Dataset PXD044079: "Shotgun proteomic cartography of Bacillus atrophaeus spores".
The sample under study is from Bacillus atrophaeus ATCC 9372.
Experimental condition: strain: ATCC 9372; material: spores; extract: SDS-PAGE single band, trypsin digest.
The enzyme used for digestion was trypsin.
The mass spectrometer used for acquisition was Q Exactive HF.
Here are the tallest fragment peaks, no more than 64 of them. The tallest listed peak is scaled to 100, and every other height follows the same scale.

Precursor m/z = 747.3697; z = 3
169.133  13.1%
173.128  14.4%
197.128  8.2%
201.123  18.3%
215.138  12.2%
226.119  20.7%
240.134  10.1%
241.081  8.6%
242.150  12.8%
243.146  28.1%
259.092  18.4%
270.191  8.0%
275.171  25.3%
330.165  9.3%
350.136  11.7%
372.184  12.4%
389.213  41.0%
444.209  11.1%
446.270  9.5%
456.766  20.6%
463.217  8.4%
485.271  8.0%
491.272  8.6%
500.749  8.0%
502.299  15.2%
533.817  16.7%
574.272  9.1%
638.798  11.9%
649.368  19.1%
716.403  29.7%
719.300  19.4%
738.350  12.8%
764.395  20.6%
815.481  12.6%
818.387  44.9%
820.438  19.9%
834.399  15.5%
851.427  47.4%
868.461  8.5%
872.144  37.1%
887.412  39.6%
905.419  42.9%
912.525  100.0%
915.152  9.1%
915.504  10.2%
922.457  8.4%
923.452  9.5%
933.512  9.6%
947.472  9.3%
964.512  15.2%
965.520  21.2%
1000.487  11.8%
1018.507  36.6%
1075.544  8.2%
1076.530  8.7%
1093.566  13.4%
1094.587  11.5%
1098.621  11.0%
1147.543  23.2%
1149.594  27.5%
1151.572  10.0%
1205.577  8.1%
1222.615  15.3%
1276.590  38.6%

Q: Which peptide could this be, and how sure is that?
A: KTGESSEVSIEELSDFINKQ (confidence 99%)

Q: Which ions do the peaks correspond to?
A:
ion	m/z
int SI-CO	173.128
int SI	201.123
int EE-H2O	241.081
int NK	243.146
int EE	259.092
y2	275.171
int SIE	330.165
int SDF	350.136
y3-NH3	372.184
y3	389.213
b9-H2O^2+	444.209
int LSDF	463.217
y4-NH3	485.271
b10-H2O^2+	500.749
y4	502.299
b11^2+	574.272
b12^2+	638.798
y5	649.368
y6	764.395
b8	818.387
y7-NH3	834.399
y7	851.427
b9-H2O	887.412
b9	905.419
y8-NH3	947.472
y8	964.512
b10-H2O	1000.487
b10	1018.507
y9-H2O	1075.544
y9-NH3	1076.530
y9	1093.566
b11	1147.543
y10-NH3	1205.577
b12	1276.590

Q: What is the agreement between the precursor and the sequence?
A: The computed m/z is 747.3691; the error is therefore +0.8 ppm.

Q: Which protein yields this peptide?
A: Proline--tRNA ligase (proS, A0ABN3Z888), residues 545 to 564.